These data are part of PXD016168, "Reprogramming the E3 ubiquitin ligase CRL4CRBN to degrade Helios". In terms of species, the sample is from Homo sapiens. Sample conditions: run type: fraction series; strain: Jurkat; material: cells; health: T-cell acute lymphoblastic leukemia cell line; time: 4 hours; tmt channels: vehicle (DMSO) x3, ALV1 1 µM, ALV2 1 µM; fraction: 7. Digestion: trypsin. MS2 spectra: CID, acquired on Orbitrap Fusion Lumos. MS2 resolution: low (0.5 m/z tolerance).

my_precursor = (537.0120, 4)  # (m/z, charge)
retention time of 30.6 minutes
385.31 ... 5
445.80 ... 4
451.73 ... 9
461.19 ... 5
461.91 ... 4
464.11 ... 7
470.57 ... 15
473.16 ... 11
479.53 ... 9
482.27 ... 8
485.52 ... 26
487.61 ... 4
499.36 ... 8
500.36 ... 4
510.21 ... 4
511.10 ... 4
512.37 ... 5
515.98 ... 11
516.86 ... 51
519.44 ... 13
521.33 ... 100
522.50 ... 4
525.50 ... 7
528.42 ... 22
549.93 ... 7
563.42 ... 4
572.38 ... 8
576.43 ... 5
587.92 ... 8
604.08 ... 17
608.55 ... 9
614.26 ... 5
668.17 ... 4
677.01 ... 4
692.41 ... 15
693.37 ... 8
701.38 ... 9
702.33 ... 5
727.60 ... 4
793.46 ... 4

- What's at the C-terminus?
  Arginine, R.

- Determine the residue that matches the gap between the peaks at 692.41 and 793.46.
  Observed 101.05, residue mass 101.05, matched to threonine (T).

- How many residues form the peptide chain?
  Its length is 16 residues.

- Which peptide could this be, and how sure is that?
  - [TMT6plex]-YGLETHM[Oxidation]ETHSDNPLR | 99%

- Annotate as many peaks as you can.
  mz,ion
385.31,y3 +PLR
499.36,y4 +N
614.26,y5 +D
701.38,y6 +S
470.57,y8++ +TH
608.55,y10++ +M[Oxidation]E
677.01,y11++ +H
451.73,y11+++
485.52,y12+++ +T
528.42,y13+++ +E
563.42,b3 +[TMT6plex]-YGL
692.41,b4 +E
793.46,b5 +T
604.08,b8++ +HM[Oxidation]E
587.92,b13+++
693.37,b4 M+1
702.33,y6 M+1

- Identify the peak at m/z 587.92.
  For m/z 587.92, the assignment is b13+++: the first 13 residues (YGLETHMETHSDN), charge 3+.

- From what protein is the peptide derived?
  Ras-responsive element-binding protein 1 (RREB1, Q92766), residues 221 to 236.

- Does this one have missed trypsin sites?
  Zero missed sites.

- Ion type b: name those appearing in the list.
  b3, b4, b5, b8 and b13.